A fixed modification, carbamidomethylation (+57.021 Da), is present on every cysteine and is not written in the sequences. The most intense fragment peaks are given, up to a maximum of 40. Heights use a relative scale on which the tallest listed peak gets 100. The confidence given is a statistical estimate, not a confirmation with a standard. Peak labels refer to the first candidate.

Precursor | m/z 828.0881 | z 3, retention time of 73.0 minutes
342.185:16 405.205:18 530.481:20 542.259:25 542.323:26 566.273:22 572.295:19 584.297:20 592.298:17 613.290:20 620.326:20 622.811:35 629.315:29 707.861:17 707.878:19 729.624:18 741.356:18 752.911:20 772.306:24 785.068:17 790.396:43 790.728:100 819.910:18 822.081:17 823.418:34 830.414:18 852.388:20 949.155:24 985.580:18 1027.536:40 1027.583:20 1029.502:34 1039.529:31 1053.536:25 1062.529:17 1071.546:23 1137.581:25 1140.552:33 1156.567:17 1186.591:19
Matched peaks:
b3: 342.185
y4: 405.205
y5: 542.259
y6: 613.290
y12²⁺: 620.326
y7: 741.356
y22³⁺: 790.396
y22³⁺ isotope: 790.728
p-H2O³⁺: 822.081
y8-NH3: 852.388
y19²⁺: 1027.536
b9: 1029.502
b19²⁺: 1039.529
y10: 1053.536
y20-NH3²⁺: 1062.529
y11: 1140.552
Candidate peptides:
* IPMSPDQFLLTVSALQQAHNSGK (90%)
PTMs: none; Error: -10.5 ppm; Explained intensity: 48%; Bonds covered: 11 of 22; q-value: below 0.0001; Precursor neutral mass: 2481.242 Da

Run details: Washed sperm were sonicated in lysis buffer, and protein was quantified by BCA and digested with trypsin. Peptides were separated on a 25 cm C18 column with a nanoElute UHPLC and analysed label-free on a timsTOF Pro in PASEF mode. Proteins were proteolysed with trypsin. The mass spectrometer was timsTOF Pro.